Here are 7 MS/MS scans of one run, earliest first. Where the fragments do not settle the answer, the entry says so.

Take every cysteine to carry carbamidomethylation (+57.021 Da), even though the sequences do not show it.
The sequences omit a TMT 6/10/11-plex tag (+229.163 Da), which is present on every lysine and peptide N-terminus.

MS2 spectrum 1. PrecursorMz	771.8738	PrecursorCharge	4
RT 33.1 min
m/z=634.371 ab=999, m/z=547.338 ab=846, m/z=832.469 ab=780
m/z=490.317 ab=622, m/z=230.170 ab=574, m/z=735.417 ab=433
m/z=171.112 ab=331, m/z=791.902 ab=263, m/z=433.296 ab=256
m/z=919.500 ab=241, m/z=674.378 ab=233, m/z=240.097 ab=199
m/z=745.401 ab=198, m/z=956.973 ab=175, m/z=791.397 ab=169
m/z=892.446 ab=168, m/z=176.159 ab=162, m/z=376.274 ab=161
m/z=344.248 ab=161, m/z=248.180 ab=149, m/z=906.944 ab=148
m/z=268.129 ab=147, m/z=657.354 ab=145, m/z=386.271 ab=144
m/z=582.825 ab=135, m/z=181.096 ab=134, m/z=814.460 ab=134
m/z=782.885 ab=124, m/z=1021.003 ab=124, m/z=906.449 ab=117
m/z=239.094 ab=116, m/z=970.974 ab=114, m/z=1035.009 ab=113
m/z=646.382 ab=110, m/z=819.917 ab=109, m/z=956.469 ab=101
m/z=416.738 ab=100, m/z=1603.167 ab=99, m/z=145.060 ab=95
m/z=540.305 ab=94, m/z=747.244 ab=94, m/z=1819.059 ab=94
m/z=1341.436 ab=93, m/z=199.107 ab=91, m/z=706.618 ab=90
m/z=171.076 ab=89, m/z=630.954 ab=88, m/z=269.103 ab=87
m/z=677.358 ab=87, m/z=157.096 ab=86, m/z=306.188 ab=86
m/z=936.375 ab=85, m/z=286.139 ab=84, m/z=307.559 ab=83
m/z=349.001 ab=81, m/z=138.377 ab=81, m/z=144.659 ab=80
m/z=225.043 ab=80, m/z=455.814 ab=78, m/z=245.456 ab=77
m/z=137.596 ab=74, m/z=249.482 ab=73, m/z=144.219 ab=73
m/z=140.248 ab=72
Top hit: RSSNPPARS[Phospho]QSSDTEQQSPTSGGGK
Probability correct: 0.80
Not ruled out: RSSNPPARSQSS[Phospho]DTEQQSPTSGGGK (0.10); RSSNPPARSQS[Phospho]SDTEQQSPTSGGGK (0.05)
Too few site-determining ions to place the modification firmly.
Species: Homo sapiens
Explained peaks, assuming the first:
ion	m/z
int(SG)	145.060
int(PT-28)	171.112
int(PT-18)	181.096
int(PT)	199.107
whole tag	230.170
int(SPT-18)	268.129
int(SPT)	286.139
y1	376.274
b1	386.271
y7(2+)	416.738
y2	433.296
y3	490.317
y4	547.338
b9-98(2+)	582.825
y5	634.371
a4	646.382
b4-17	657.354
b4	674.378
y6	735.417
b13-98(2+)	791.397
b13-98(2+) 13C	791.902
y7-18	814.460
y7	832.469
b15-98(2+)	906.449
b15-98(2+) 13C	906.944
y8	919.500

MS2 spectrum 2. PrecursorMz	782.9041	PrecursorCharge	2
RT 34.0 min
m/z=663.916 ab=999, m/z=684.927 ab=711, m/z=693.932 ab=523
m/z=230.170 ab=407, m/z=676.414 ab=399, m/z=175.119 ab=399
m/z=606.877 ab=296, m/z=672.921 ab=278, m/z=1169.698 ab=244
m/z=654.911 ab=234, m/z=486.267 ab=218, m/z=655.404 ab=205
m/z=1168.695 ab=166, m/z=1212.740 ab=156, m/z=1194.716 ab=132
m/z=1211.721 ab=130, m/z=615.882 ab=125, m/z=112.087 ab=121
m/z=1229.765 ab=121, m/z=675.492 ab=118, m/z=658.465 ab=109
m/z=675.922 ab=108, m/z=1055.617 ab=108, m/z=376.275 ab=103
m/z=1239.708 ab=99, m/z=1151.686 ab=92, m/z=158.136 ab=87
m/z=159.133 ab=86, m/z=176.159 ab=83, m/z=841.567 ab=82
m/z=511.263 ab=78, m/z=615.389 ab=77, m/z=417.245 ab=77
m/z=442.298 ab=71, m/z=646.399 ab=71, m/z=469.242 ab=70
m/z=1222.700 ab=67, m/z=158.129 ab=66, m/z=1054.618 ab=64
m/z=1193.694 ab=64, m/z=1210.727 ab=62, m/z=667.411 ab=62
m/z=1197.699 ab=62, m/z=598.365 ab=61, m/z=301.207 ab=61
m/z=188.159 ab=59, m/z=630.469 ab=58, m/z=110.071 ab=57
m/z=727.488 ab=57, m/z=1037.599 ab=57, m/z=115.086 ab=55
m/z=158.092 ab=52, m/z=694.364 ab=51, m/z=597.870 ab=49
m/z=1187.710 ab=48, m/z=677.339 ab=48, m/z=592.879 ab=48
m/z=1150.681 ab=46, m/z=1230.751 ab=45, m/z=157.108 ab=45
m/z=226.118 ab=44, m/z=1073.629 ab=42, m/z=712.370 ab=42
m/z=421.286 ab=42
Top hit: AKS[Phospho]RS[Phospho]LER
Probability correct: 0.90
Calculated mass: 1563.7941 Da; Species: Homo sapiens
Explained peaks:
ion	m/z
immonium R-17	112.087
y1-18	157.108
y1-17	158.092
y1	175.119
whole tag	230.170
b1	301.207
y3	417.245
b4-98(2+)	442.298
y4-98	486.267
a2	630.469
b2	658.465
b3-98	727.488

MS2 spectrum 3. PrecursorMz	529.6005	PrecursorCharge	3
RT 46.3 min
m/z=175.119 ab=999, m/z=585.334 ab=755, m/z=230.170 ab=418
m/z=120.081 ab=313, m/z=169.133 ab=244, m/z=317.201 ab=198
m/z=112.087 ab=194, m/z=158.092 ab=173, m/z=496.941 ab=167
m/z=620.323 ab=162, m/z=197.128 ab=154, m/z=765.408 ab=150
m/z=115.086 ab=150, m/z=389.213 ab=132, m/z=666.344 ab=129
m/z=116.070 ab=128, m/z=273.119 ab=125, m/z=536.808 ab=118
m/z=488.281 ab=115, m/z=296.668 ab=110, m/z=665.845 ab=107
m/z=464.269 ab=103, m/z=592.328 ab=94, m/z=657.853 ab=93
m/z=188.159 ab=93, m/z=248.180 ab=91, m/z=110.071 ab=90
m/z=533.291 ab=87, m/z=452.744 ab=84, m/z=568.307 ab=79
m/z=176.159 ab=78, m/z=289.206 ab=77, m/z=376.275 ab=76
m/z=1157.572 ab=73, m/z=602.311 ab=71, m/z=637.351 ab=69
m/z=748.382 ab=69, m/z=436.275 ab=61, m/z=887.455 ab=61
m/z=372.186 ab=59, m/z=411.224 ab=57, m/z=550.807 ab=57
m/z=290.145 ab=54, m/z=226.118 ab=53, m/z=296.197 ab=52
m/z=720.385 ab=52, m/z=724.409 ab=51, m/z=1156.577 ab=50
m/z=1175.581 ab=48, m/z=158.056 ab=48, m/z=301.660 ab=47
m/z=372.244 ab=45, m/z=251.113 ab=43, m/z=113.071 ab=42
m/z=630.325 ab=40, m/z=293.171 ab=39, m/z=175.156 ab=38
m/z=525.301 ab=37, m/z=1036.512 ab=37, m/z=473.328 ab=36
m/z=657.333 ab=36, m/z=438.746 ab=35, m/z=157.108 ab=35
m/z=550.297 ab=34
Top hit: SFS[Phospho]SQRPVVDR
Probability correct: 0.65
Not ruled out: SFSS[Phospho]QRPVVDR (0.35)
Too few site-determining ions to place the modification firmly.
Species: Homo sapiens
Explained peaks, assuming the first:
ion	m/z
immonium R-17	112.087
immonium F	120.081
y1-18	157.108
y1-17	158.092
int(PV-28)	169.133
y1	175.119
int(PV)	197.128
whole tag	230.170
y2-17	273.119
a1	289.206
y2	290.145
y5(2+)	293.171
int(PVV)	296.197
b1	317.201
y3-17	372.186
y3	389.213
int(PVVD)	411.224
a2	436.275
b6-98(2+)	452.744
b2	464.269
y4	488.281
parent-98(3+)	496.941
b3-98	533.291
b8-98(2+)	550.807
y5-17	568.307
y5	585.334
b4-98	620.323
b10-98(2+)	657.853
y6-17	724.409
b5-98	748.382

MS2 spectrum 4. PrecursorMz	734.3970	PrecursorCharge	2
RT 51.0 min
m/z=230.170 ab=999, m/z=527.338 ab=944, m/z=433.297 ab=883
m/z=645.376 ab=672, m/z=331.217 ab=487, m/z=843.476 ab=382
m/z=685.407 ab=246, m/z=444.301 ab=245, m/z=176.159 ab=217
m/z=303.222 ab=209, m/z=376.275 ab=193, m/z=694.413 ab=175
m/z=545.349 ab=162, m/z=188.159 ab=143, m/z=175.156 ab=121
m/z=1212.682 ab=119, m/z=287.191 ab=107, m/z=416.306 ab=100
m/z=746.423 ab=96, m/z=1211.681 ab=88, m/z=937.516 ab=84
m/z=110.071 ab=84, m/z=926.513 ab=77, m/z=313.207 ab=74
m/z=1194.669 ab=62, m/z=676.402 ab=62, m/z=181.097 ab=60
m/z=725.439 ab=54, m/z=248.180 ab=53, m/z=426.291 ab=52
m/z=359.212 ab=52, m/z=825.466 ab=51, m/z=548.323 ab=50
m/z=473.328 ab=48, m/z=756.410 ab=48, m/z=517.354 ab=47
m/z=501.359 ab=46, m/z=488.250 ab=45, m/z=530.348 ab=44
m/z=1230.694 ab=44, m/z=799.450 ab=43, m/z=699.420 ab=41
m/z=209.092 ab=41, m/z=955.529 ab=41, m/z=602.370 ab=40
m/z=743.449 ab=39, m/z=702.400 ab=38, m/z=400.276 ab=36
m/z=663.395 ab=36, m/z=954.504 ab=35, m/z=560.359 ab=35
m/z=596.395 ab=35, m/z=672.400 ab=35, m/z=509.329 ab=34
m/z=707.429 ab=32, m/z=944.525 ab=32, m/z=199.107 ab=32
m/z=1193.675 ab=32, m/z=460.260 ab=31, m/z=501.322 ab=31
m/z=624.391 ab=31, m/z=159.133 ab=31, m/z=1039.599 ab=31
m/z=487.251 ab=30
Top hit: TLT[Phospho]PTPDGK
Probability correct: 0.98
Calculated mass: 1466.7788 Da; Species: Homo sapiens
Explained peaks:
ion	m/z
int(PT-18)	181.097
int(PT)	199.107
whole tag	230.170
a1	303.222
b1	331.217
y1	376.275
a2	416.306
b2-18	426.291
y2	433.297
b2	444.301
b3-98	527.338
y3	548.323
b4-98	624.391
y4	645.376
parent-98(2+)	685.407
b5-98	725.439
y5	746.423
y6-18	825.466
y6	843.476
y7-98	926.513
b7-98	937.516
y8-98	1039.599

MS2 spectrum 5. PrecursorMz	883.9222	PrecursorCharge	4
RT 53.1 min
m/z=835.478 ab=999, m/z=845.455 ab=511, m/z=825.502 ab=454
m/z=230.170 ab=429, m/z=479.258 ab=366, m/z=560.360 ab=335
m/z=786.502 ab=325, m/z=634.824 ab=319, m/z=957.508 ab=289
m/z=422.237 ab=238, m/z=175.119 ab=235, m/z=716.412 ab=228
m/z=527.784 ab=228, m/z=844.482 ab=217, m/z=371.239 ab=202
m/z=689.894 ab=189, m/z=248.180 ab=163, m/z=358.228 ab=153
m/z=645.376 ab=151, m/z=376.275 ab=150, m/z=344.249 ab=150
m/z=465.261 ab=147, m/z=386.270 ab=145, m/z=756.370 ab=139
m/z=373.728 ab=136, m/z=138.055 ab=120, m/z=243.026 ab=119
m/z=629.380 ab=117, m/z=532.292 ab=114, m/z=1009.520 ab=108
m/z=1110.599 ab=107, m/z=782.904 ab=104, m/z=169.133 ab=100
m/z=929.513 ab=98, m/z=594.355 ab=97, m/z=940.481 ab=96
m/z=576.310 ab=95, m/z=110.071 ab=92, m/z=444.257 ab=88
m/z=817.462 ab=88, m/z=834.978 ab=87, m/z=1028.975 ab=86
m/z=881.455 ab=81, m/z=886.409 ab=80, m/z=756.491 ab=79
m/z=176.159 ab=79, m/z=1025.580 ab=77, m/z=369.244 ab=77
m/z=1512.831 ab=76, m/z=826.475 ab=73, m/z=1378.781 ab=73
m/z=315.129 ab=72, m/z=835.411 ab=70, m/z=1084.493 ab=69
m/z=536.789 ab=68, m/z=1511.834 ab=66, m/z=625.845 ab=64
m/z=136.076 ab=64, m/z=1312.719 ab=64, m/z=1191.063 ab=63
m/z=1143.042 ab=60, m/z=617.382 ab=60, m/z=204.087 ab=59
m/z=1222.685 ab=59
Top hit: RPQYS[Phospho]NPPVQGEVMEGADNQGAGEQGRPVR
Probability correct: 0.90
Calculated mass: 3531.6517 Da; Species: Homo sapiens
Explained peaks:
ion	m/z
immonium Y	136.076
y1	175.119
whole tag	230.170
int(QGE)	315.129
y3	371.239
b1	386.270
b5-98(2+)	422.237
b6-98(2+)	479.258
b7-98(2+)	527.784
b8-98(2+)	576.310
b3-17	594.355
b9-98(2+)	625.845
y12(2+)	634.824
y15(2+)	756.370
b12-98(2+)	782.904
y8-17	881.455
y17(2+)	886.409
b6-98	957.508
y10-17	1009.520
y20(2+)	1028.975
y21-17(2+)	1084.493
y23(2+)	1191.063

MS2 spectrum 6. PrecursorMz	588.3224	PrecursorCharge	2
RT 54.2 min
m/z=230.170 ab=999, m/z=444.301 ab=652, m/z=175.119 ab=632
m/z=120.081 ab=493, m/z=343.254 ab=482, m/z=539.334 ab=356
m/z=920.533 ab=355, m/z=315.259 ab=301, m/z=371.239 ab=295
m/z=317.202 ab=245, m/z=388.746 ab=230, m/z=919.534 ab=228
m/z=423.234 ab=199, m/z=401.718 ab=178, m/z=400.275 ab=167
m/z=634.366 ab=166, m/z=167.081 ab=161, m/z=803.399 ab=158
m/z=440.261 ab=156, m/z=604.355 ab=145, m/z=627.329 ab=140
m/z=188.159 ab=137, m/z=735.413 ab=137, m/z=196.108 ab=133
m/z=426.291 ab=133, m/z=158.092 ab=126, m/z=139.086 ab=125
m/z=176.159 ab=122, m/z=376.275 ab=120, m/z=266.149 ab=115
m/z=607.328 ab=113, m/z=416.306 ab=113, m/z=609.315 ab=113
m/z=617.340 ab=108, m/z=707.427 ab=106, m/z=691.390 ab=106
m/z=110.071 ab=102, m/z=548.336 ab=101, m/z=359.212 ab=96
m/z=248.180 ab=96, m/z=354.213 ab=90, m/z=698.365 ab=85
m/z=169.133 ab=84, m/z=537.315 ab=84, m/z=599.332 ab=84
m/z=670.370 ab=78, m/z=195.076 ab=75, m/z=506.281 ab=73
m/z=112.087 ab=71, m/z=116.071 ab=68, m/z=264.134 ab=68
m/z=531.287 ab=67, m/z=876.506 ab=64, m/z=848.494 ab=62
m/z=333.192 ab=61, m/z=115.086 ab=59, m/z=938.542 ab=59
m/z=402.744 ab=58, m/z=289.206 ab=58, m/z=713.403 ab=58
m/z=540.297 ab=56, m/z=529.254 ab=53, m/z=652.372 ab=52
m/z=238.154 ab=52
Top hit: LTPPS[Phospho]PVR
Probability correct: 0.99
Calculated mass: 1174.6314 Da; Species: Homo sapiens
Explained peaks:
ion	m/z
immonium R-17	112.087
y1-17	158.092
y1	175.119
whole tag	230.170
a1	315.259
b1	343.254
y3-17	354.213
y3	371.239
a2	416.306
b2-18	426.291
y4-98	440.261
b2	444.301
y5-98	537.315
parent-98(2+)	539.334
y6-98	634.366
b5-98	707.427
y7-98	735.413

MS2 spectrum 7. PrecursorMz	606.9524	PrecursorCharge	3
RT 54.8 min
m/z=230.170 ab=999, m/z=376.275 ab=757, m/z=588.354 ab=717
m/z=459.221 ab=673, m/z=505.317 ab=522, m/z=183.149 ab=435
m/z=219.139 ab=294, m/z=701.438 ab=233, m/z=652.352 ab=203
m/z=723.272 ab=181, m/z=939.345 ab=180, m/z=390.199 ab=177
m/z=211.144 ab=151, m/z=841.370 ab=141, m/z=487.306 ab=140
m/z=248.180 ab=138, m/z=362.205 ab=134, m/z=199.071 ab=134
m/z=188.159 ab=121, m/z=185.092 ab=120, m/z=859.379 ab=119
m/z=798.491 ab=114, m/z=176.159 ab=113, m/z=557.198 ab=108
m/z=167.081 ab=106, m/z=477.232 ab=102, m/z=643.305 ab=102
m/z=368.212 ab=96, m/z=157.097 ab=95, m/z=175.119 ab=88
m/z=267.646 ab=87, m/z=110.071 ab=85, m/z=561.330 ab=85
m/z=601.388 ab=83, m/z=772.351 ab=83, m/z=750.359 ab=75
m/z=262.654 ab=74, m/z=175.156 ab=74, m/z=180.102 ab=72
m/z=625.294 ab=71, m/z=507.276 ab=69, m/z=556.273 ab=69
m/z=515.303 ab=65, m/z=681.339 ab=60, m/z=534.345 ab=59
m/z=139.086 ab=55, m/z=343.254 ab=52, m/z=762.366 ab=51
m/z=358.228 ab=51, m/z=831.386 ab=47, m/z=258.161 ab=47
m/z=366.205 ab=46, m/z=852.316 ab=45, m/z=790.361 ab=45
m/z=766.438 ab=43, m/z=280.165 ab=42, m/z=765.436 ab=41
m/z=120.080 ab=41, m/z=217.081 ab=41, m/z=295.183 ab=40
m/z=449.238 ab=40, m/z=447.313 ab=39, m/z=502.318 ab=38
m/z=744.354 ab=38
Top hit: CS[Phospho]PSESPLM[Oxidation]EK
Probability correct: 0.99
Calculated mass: 1817.8346 Da; Species: Homo sapiens
Explained peaks:
ion	m/z
whole tag	230.170
a1	362.205
y1	376.275
b1	390.199
b2-98	459.221
y2-18	487.306
y2	505.317
b3-98	556.273
b2	557.198
y3-64	588.354
b4-98	643.305
y3	652.352
y4-64	701.438
b4-18	723.272
y4	765.436
b5-98	772.351
y5-64	798.491
b5-18	852.316
b6-98	859.379
b6-18	939.345

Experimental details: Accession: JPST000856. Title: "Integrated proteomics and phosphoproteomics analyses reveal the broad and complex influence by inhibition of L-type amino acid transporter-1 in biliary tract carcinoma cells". Source organism: Homo sapiens. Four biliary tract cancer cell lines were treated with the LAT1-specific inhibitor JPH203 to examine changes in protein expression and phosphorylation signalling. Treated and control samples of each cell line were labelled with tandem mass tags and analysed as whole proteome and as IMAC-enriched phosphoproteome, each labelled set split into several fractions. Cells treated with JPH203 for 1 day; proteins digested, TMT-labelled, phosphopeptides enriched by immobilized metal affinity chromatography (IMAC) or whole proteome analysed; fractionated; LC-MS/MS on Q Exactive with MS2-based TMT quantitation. Conditions of this sample: strain: KKU-100; material: biliary tract cancer cells; extract: IMAC phosphopeptide enrichment. Cleavage enzyme: trypsin. Spectra from Q Exactive.